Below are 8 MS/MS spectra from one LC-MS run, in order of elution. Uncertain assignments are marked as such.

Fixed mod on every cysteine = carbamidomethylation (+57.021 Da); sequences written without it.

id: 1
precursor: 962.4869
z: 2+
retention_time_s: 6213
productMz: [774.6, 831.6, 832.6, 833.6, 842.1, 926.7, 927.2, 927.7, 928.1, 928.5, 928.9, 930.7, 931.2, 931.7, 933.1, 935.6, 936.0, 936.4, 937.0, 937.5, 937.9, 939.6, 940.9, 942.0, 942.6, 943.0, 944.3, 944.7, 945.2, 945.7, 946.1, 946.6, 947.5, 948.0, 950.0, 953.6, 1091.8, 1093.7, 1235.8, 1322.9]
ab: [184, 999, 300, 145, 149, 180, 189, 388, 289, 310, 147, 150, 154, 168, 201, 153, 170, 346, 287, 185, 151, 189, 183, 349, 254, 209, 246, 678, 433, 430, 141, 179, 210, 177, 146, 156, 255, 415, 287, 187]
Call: AAVSADSSGSFIGGGELASLK - fairly confident
Fragment ions: y9 831.6, y10 944.7, b12 1093.7, y9 isotope 832.6, y13 1235.8, y11 1091.8, y20^2+ 927.2, y14 1322.9, y8 774.6, y10-H2O 926.7, precursor-H2O^2+ 953.6, y18^2+ 842.1

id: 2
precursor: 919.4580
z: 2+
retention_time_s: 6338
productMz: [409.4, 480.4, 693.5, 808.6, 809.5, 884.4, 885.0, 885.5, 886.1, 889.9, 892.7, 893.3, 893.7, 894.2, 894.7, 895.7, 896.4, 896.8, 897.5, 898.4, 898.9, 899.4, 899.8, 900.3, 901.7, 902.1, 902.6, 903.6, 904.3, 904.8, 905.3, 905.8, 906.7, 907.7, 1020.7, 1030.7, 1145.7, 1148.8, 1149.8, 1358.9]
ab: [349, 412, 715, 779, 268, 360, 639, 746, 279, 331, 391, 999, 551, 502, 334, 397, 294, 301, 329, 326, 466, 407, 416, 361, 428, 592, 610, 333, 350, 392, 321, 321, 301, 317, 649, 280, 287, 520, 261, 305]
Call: FGLDEQQVLDNVAYAR - fairly confident
Fragment ions: y7 808.6, y6 693.5, y9 1020.7, y10 1148.8, y4 480.4, y3 409.4, b12 1358.9, b10 1145.7, b9 1030.7, y7 isotope 809.5, y10 isotope 1149.8

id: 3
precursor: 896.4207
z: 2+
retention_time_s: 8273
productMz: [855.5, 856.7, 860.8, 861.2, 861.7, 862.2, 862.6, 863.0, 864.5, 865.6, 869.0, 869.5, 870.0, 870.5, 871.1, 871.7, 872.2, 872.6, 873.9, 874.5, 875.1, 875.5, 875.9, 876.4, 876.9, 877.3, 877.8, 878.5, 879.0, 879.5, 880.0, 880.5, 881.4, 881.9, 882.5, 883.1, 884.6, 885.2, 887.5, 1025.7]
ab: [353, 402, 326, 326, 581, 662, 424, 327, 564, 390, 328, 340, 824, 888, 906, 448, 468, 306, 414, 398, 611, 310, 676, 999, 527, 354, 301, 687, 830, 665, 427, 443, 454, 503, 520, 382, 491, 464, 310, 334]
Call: SMSIM(ox)NSFINDIFEK - tentative or SM(ox)SIMNSFINDIFEK - doubtful
Fragment ions (top candidate): y7 878.5, y8 1025.7, precursor-H2O^2+ 887.5

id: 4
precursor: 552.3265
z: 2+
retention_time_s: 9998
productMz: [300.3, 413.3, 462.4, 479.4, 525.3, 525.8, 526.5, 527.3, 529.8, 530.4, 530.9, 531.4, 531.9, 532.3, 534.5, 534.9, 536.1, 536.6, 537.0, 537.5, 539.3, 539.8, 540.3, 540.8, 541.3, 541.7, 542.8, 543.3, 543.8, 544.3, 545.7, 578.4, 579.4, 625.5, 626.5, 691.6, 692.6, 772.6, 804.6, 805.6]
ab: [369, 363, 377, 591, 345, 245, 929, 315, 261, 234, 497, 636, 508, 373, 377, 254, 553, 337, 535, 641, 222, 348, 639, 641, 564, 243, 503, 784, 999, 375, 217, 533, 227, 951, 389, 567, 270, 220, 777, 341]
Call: EAVLLVFANK - tentative or DALLLVFANK - doubtful
Fragment ions (top candidate): b6 625.5, b5 526.5, precursor-H2O^2+ 543.3, y7 804.6, y4 479.4, y6 691.6, y5 578.4, b6 isotope 626.5, b3 300.3, b4 413.3, y7 isotope 805.6, b5 isotope 527.3, y6 isotope 692.6, y5 isotope 579.4, b7 772.6

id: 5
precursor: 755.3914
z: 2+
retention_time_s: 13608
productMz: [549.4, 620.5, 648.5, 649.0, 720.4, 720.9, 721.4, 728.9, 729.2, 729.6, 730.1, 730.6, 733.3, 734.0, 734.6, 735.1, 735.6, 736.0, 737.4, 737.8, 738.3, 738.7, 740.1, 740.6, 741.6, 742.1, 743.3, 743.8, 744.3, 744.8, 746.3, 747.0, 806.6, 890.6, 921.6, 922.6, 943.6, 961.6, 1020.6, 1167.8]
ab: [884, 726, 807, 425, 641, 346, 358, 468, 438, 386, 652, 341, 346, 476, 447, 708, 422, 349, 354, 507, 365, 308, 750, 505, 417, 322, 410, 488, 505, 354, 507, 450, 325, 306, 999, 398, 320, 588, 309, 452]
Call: TIQFVDWAPTGFK - confident
Fragment ions: y8 921.6, y5 549.4, y11^2+ 648.5, y6 620.5, b8 961.6, precursor-H2O^2+ 746.3, y10 1167.8, y8 isotope 922.6, y7 806.6, y9 1020.6, b7 890.6

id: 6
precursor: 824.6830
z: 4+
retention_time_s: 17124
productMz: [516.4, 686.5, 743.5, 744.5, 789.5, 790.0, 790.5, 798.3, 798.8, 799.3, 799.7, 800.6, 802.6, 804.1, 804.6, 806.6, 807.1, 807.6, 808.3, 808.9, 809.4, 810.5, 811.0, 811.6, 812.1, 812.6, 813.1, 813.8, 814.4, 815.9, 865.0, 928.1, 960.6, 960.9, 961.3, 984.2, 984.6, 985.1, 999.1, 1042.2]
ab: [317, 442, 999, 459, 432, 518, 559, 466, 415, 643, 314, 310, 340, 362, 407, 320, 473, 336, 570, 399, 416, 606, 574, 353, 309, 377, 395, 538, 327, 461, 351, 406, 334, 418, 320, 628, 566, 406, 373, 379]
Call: unidentified

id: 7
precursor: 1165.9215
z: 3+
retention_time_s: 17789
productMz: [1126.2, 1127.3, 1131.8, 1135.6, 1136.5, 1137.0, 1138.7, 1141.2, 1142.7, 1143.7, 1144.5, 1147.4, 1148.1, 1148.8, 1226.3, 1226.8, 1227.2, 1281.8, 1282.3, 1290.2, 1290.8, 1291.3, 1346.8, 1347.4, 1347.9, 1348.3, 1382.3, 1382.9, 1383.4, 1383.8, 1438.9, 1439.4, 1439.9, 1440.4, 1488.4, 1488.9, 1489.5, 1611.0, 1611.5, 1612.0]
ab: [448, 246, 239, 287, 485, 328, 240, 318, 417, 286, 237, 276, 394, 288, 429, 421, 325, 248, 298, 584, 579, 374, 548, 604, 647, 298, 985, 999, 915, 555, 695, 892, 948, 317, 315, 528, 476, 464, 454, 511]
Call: FQSSAVLALQEASEAYLVGLFEDTNLCAIHAK - fairly confident
Fragment ions: y25^2+ 1382.3, y26^2+ 1438.9, y23^2+ 1290.2, y24^2+ 1346.8, y30^2+ 1611.0, y20^2+ 1126.2, y22^2+ 1226.3, y10 1142.7, y27^2+ 1488.4, y10 isotope 1143.7

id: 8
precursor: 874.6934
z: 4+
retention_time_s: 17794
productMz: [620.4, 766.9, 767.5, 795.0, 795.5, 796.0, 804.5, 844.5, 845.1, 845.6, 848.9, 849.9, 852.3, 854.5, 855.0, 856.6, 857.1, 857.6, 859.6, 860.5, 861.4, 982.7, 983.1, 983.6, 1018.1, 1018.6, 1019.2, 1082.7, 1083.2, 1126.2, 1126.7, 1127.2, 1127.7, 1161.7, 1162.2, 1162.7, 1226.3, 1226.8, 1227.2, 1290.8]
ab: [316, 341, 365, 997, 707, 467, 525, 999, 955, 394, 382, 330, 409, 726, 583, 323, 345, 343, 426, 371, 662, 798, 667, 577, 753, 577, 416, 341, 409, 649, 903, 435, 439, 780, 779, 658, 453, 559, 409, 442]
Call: FQSSAVLALQEASEAYLVGLFEDTNLCAIHAK - fairly confident
Fragment ions: y17^2+ 982.7, y21^2+ 1161.7, y18^2+ 1018.1, y20^2+ 1126.2, b8 804.5, y22^2+ 1226.3, b16^2+ 848.9, y19^2+ 1082.7, b6 620.4

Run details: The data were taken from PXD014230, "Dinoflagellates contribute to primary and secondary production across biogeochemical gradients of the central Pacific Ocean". Sample conditions: organism: marine plankton community; material: particulate biomass on filter; setting: 200 m depth; station: 5. Proteolysis was carried out with trypsin. The mass spectrometer was Orbitrap Fusion. Expect fragment mass errors of up to 0.5 m/z.